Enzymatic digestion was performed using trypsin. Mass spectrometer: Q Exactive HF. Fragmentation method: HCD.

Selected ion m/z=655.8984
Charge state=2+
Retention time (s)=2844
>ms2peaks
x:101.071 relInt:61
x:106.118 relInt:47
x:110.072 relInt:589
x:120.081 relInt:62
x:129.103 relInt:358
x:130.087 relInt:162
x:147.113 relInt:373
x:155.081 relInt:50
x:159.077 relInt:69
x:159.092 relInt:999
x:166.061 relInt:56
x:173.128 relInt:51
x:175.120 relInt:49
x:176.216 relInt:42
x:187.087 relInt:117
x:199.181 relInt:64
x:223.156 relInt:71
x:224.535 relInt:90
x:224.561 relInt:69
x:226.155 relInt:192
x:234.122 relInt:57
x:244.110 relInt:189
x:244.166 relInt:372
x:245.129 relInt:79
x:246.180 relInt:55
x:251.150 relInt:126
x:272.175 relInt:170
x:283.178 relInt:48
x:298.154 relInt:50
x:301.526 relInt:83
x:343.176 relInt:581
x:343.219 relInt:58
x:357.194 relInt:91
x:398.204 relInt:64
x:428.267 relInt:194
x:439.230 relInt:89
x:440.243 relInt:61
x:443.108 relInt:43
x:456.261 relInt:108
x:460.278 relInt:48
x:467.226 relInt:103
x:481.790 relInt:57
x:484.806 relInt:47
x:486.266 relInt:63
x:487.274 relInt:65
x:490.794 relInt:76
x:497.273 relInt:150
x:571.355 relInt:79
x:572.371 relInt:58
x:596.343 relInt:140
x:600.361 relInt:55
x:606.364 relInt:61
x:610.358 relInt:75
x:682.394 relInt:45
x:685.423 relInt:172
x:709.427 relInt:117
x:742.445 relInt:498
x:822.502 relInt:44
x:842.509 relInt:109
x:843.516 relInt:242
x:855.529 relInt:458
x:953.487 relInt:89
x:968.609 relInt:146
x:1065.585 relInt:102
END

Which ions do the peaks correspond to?
147.11 -> y1 +K, 246.18 -> y2 +V, 460.28 -> y4 +DV, 685.42 -> y6 +PK, 343.22 -> y6 2+, 742.45 -> y7 +G, 855.53 -> y8 +I, 428.27 -> y8 2+, 968.61 -> y9 +I, 484.81 -> y9 2+, 606.36 -> y11 2+ +GW, 343.18 -> b3 +VGW, 456.26 -> b4 +I, 130.09 -> y1-NH3, 571.36 -> y5-NH3, 129.10 -> a2, 155.08 -> internal GP, 226.16 -> internal PK, 244.11 -> internal GW, 283.18 -> internal GPK, 357.19 -> internal GWI, 398.20 -> internal GPKD, 159.09 -> imm. W

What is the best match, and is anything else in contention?
VGWIIGPKDVVK, 99%

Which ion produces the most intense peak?
m/z 159.092 is imm. W: the immonium ion of tryptophan.

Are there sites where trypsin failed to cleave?
Yes; the enzyme missed 1, after K8.

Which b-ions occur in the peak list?
b3 and b4.